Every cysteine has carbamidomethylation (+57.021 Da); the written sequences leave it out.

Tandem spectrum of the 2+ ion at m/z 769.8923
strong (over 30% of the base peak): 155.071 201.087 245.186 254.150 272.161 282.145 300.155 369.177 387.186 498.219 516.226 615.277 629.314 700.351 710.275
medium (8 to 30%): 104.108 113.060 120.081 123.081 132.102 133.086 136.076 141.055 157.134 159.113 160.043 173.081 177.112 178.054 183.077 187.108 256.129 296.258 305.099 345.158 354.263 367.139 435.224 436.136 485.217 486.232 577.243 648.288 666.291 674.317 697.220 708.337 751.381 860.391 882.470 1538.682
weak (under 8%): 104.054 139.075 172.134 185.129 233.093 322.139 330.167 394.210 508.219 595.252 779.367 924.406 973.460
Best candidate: [Acetyl]-ASVSELACIYSALI
Reliability: high
Modifications: acetylation on the N-terminus
Chemical formula: C68H111N15O23S
Precursor error: +0.2 ppm
Matched intensity: 58%
Cleavages seen: 9 of 13
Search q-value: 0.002
Taxon: Homo sapiens
Residues whose order the peaks leave open: A1-S2, C8-I9, Y10-A12
Identified fragments:
282.145: b3-H2O
300.155: b3
498.219: b5-H2O
629.314: b6
700.351: b7
369.177: b4-H2O
245.186: y2
272.161: a3
516.226: b5
387.186: b4
201.087: b2
132.102: y1
345.158: int. LAC
136.076: imm. Y
159.113: int. SV-CO
187.108: int. SV
435.224: int. IYSA
183.077: b2-H2O
157.134: int. LA-CO
185.129: int. LA
330.167: int. SEL
973.460: b9
508.219: int. ACIY
322.139: int. YSA

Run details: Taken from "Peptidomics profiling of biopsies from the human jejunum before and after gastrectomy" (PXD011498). The sample derives from Homo sapiens. The study asks whether the peptide hormone content of the human jejunum changes after total gastrectomy, which could explain the raised plasma GLP-1 and PYY seen after surgery. Jejunal biopsies taken at surgery were compared with endoscopic biopsies from the same site after surgery, using intact-peptide LC-MS/MS. The sample: material: jejunum biopsy tissue; extract: peptides, guanidine HCl homogenate, acetonitrile precipitation, HLB solid phase extraction, reduced and alkylated. No protease was added before measurement. These spectra were measured on Q Exactive.